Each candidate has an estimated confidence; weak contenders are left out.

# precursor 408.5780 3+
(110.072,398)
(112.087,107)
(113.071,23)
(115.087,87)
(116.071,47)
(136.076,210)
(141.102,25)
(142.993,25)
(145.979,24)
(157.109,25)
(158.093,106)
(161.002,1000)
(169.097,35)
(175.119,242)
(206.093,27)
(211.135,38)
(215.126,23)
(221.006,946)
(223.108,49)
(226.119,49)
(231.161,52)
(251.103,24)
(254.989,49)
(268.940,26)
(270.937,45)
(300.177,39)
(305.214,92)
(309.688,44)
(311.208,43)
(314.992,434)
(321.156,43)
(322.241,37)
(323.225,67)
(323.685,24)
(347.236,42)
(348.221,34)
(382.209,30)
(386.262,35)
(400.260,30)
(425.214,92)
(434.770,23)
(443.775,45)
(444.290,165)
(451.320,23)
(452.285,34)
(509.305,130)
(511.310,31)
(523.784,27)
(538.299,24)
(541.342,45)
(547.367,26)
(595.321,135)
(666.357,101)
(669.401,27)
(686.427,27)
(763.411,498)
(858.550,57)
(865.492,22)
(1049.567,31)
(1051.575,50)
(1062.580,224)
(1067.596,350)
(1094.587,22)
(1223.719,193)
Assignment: [TMTpro]-RPAGISYR
P(correct): 99%
Molecular formula: C48[13C]7H91N15[15N]2O14 | Mass error: +1.2 ppm | Backbone bonds with an ion: 7 of 7 | Taxon: Homo sapiens | Neutral mass: 1222.712 Da | Residues whose order the peaks leave open: none
Peak identities:
| m/z | ion |
|---|---|
| 175.119 | y1 |
| 425.214 | y3 |
| 538.299 | y4 |
| 595.321 | y5 |
| 666.357 | y6 |
| 763.411 | y7 |
| 382.209 | y7^2 |
| 231.161 | b1^2 |
| 686.427 | b4 |
| 400.260 | b5^2 |
| 443.775 | b6^2 |
| 157.109 | y1-H2O |
| 158.093 | y1-NH3 |
| 321.156 | y2-NH3 |
| 541.342 | b2-NH3 |
| 669.401 | b4-NH3 |
| 434.770 | b6-H2O^2 |
| 1223.719 | prec |
| 226.119 | int PAG |
| 112.087 | Imm-R-NH3 |
| 136.076 | Imm-Y |
| 305.214 | cleaved tag |

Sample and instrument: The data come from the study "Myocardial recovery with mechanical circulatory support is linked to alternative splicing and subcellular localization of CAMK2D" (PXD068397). The sample originates from Homo sapiens. Proteolytic enzyme: trypsin. For these measurements the instrument was Q Exactive HF-X. Fragment m/z values are singly charged equivalents where a charge could be assigned, and as recorded otherwise.